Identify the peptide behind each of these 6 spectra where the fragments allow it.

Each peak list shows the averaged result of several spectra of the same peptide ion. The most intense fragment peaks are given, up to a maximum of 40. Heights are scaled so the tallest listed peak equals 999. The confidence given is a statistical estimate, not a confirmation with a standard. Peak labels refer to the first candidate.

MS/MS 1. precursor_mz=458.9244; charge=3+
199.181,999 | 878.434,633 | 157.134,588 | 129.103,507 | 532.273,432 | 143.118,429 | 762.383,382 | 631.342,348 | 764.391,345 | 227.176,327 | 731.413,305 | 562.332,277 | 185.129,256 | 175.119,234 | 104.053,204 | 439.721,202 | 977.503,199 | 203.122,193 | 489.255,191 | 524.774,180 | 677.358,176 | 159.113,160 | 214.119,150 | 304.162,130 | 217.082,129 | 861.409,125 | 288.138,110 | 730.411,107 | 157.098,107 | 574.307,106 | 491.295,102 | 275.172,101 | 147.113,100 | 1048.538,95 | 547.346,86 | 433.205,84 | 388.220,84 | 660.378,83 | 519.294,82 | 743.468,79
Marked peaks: y1 = 175.12, a2 = 199.18, b2 = 227.18, int ASTK = 388.22, y4 = 491.30, y5 = 562.33, y12²⁺ = 631.34, y6 = 677.36, y7 = 764.39, y8-H2O = 861.41
First choice: LIVAVN[Deamidated]SDASTKR
Confidence in the match: 99%
Source protein: Bifunctional protein HldE (hldE, P76658)
Species: Escherichia coli
Stretches of unproven order: V3-N6, S10-K12

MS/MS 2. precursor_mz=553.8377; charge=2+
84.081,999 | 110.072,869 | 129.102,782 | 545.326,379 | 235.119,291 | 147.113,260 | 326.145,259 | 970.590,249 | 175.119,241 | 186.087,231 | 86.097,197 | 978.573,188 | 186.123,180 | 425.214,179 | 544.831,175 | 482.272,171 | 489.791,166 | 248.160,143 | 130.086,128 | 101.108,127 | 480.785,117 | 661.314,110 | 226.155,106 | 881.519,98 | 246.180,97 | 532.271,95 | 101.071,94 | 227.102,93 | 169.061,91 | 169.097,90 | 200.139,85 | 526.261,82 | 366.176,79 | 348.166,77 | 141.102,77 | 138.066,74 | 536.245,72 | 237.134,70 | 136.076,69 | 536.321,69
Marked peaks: imm. K-NH3 = 84.08, imm. L/I = 86.10, a1 = 101.11, imm. H = 110.07, y1-H2O = 129.10, y1-NH3 = 130.09, y1 = 147.11, b2 = 226.16, y2 = 248.16, b9²⁺ = 480.79, y4 = 482.27, y9²⁺ = 489.79, prec-H2O²⁺ = 544.83, prec-NH3²⁺ = 545.33, y8 = 881.52, y9 = 978.57
First choice: KPGTIKPHTK
Confidence in the match: 99%
Stretches of unproven order: G3-K6, P7-H8

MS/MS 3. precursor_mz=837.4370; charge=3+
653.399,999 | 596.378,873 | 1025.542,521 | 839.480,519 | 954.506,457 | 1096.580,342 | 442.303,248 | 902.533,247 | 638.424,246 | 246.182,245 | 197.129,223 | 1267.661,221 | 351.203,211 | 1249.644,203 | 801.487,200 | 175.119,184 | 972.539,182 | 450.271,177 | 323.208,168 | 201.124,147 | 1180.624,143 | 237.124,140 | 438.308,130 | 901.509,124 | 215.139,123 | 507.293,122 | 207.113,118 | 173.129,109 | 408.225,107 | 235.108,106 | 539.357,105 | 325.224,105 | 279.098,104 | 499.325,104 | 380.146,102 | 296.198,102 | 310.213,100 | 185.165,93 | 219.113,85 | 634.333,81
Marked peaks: y3²⁺ = 173.13, int PV = 197.13, int TV = 201.12, int SF-CO = 207.11, int LT = 215.14, int FA = 219.11, int SF = 235.11, y2 = 246.18, int YD = 279.10, int PVV = 296.20, int PVL = 310.21, b3 = 325.22, int PGPV = 351.20, int TYD = 380.15, b4 = 438.31, y4 = 442.30, int PGPVV = 450.27, y5 = 499.33, b5 = 539.36, y6 = 596.38, b11²⁺ = 634.33, b6 = 638.42, y7 = 653.40, b7 = 801.49, y8 = 839.48, b8 = 902.53, y9 = 954.51, y10 = 1025.54, y11 = 1096.58, b10 = 1180.62, b11-H2O = 1249.64, b11 = 1267.66
First choice: KPVLTVYTYDSFAADWGPGPVVK
Confidence in the match: 99%
Source protein: Thiamine-binding periplasmic protein (thiB, P31550)
Species: Escherichia coli
Stretches of unproven order: K1-V3, Y9-D10, V22-K23

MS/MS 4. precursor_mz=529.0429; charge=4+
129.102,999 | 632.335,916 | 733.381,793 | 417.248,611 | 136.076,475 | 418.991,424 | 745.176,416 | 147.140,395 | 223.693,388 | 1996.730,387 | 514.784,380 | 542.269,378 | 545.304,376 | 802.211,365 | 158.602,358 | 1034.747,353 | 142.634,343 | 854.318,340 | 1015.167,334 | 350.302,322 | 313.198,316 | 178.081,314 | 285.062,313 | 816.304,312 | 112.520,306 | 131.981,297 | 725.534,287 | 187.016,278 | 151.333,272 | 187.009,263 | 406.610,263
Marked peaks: y3 = 417.25, y4 = 545.30, y5 = 632.34, y6 = 733.38
First choice: KPELDAKLVADSITSQLER
Confidence in the match: 60%
Not ruled out: another sequence or form, probability 40%

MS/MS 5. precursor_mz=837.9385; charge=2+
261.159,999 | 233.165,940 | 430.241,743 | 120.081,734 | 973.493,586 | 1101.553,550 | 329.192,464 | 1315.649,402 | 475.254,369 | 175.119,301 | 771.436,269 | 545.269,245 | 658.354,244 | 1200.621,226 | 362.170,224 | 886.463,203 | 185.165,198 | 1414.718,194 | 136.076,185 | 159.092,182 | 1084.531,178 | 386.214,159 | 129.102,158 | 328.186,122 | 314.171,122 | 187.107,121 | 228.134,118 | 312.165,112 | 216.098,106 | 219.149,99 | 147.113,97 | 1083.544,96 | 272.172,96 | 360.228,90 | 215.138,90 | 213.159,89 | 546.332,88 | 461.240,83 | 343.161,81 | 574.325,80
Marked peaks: imm. F = 120.08, y1 = 175.12, int QS = 216.10, int VQ = 228.13, a2 = 233.17, b2 = 261.16, y3-NH3 = 312.17, int VDV = 314.17, y3 = 329.19, int DVQ = 343.16, b3 = 360.23, int FVD = 362.17, y4 = 430.24, int FVDV = 461.24, b4 = 475.25, y5 = 545.27, a5 = 546.33, b5 = 574.33, y6 = 658.35, y7 = 771.44, y8 = 886.46, y9 = 973.49, y10-H2O = 1083.54, y10-NH3 = 1084.53, y10 = 1101.55, y11 = 1200.62, y12 = 1315.65, y13 = 1414.72
First choice: LFVDVQSDIIDTPGR
Confidence in the match: 99%
Source protein: Toxin CcdB (ccdB, P62554)
Species: Escherichia coli
Stretches of unproven order: L1-F2, P13-G14

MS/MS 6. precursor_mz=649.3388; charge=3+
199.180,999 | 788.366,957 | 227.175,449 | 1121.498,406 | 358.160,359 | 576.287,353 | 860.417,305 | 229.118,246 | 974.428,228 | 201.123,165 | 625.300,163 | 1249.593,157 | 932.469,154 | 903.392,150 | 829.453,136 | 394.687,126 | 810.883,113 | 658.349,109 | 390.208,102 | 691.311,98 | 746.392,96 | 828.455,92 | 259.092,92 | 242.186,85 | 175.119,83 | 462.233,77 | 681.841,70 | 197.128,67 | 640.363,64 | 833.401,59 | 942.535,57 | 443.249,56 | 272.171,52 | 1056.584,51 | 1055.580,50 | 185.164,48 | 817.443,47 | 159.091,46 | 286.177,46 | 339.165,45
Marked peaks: imm. W = 159.09, y1 = 175.12, a2 = 199.18, int VE-CO = 201.12, b2 = 227.18, int VE = 229.12, int IK = 242.19, int EE = 259.09, int VEE = 358.16, y3 = 390.21, y6²⁺ = 394.69, int KFAD = 462.23, y4 = 576.29, y10²⁺ = 625.30, y11²⁺ = 681.84, y5 = 691.31, y6 = 788.37, y13²⁺ = 810.88, y14²⁺ = 860.42, y7 = 903.39, y8 = 974.43, y9 = 1121.50, y10 = 1249.59
First choice: LIVEEIKFADPDWSQR
Confidence in the match: 99%
Source protein: Uncharacterized protein YdhS (ydhS, P77148)
Species: Escherichia coli
Stretches of unproven order: S14-Q15

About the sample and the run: The sample comes from Escherichia coli. Fragmentation = HCD.